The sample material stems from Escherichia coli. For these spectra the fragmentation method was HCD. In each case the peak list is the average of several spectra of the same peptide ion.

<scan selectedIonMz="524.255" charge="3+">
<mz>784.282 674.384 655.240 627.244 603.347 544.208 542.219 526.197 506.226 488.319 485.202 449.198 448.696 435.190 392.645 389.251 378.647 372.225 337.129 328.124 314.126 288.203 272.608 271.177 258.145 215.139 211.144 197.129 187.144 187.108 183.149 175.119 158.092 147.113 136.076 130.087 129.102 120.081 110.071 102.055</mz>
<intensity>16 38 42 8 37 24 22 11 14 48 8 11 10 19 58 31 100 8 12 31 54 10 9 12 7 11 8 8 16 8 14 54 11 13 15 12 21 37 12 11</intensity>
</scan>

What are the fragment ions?
175.119	y1+
288.203	y2+
389.251	y3+
488.319	y4+
603.347	y5+
674.384	y6+
158.092	y1-NH3+
271.177	y2-NH3+
372.225	y3-NH3+
102.055	Imm-E
136.076	Imm-Y

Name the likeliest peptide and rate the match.
- NPLYEEIADVTIR, carrying a potassium ion in place of a proton (+37.956 Da) at an undetermined site, 0.99